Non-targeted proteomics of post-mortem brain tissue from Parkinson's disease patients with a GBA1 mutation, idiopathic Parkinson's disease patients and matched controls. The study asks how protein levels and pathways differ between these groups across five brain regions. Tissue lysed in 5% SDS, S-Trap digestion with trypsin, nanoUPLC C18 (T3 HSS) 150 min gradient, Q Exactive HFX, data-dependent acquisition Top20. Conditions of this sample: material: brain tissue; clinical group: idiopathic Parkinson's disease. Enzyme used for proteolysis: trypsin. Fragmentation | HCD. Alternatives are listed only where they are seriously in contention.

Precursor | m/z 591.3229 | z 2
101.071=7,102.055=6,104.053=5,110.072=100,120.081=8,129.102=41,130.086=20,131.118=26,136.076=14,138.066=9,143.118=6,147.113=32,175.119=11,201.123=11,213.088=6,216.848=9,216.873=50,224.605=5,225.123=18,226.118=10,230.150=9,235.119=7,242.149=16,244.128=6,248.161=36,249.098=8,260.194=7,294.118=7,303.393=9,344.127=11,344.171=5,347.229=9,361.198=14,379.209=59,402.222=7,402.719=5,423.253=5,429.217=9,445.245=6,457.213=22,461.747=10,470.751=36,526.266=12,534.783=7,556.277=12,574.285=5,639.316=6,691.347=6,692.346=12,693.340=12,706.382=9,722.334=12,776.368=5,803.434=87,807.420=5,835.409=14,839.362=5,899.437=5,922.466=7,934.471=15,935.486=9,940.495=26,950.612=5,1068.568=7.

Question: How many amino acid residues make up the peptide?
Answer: Its length is 10 residues.

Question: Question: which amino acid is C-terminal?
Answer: That is lysine (K).

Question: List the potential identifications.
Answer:
- LQHPDMLVTK [almost certain]

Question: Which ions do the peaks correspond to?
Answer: {"101.071": "imm(Q)", "104.053": "imm(M)", "110.072": "imm(H)", "129.102": "y1-H2O", "130.086": "y1-NH3", "147.113": "y1", "201.123": "internal VT", "213.088": "internal PD", "225.123": "b2-NH3", "230.150": "y2-H2O", "235.119": "internal HP", "242.149": "b2", "248.161": "y2", "344.127": "internal PDM", "347.229": "y3", "361.198": "b3-H2O", "379.209": "b3", "402.222": "y7^2", "457.213": "internal PDML", "461.747": "y8-H2O^2", "470.751": "y8^2", "526.266": "y9-NH3^2", "534.783": "y9^2", "556.277": "internal PDMLV", "706.382": "y6", "722.334": "b6", "803.434": "y7", "807.420": "a7", "835.409": "b7", "934.471": "b8", "940.495": "y8", "1068.568": "y9"}